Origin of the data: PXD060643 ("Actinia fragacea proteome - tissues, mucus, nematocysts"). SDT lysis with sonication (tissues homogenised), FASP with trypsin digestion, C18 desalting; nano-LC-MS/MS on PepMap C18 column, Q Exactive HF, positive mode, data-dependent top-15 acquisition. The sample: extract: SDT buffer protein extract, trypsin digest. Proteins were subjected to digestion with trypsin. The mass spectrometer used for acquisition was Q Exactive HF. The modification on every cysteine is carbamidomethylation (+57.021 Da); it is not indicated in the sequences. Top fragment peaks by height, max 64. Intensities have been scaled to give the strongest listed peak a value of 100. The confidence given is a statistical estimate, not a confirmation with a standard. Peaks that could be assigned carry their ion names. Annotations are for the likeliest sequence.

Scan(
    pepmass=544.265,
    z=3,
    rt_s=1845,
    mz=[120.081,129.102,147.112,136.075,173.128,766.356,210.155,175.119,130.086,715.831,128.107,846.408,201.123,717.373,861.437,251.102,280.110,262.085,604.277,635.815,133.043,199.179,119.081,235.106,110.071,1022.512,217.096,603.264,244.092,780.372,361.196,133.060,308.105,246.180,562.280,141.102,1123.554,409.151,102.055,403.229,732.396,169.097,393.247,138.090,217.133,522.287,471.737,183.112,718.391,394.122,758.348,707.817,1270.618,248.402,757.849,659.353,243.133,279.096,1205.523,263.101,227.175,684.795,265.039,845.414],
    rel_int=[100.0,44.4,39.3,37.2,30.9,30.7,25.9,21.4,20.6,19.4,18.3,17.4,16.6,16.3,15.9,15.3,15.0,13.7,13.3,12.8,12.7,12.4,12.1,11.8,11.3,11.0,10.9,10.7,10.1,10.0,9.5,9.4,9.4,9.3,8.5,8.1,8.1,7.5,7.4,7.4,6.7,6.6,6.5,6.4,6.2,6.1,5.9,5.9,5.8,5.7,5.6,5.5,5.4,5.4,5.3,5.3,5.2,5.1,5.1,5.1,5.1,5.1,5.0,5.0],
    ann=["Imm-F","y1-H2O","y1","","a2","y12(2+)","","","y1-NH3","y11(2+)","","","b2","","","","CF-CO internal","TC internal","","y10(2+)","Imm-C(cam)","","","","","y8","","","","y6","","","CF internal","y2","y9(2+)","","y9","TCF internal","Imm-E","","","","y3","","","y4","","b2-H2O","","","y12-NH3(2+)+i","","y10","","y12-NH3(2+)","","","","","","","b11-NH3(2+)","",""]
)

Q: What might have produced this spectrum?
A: VTCFTNKEEEFVK - 0.99

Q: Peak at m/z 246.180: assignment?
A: The peak at m/z 246.180 is assigned to y2, which represents the last 2 residues (VK), charge 1+.

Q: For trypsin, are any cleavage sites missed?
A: The missed-cleavage count is 1, with no cut after K7.

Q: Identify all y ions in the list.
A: y1, y2, y3, y4, y6, y8, y9, y10, y11 and y12.